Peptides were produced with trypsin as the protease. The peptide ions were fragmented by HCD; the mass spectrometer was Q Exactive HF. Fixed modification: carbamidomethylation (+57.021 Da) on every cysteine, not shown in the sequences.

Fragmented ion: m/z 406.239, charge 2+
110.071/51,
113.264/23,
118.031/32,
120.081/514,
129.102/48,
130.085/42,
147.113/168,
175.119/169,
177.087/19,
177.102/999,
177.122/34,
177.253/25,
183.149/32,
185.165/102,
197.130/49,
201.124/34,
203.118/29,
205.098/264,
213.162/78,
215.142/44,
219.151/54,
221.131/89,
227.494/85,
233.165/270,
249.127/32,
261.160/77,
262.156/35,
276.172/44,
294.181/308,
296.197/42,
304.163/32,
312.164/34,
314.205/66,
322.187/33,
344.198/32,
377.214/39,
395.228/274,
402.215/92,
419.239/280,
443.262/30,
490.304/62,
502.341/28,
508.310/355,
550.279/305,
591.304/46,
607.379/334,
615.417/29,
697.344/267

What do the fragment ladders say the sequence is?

Since the precursor at m/z 406.239 has charge 2+, its neutral mass is 810.463 Da.

y fragments, read from the C-terminus, starting with one water and one proton (19.018):
y1 147.113: +128.095 = K
y2 294.181: +147.068 = F
y3 395.228: +101.047 = T
y4 508.310: +113.082 = L/I
y5 607.379: +99.069 = V
Last y ion to MH+: 204.09 = a gap (could be F + G, in either order)

b series, reading in from the N-terminus, initial value a proton (1.007):
b2 205.098: +204.091 = a gap (could be F + G, in either order)
b3 304.163: +99.065 = V

From these steps alone: <gap 204.091>VLTFK. L is written for L/I.

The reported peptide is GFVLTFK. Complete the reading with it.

Gap 204.091 -> GF (204.090)
Whole peptide: calculated 810.464 Da, measured 810.463.

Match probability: 0.98
Ions assigned: immonium F (120.081), y1-H2O (129.102), y1-NH3 (130.085), y1 (147.113), a2 (177.102), b2 (205.098), a3 (276.172), y2 (294.181), int(VLT-H2O) (296.197), b3 (304.163), int(VLT) (314.205), y3-H2O (377.214), y3 (395.228), y4-H2O (490.304), y4 (508.310), y5 (607.379)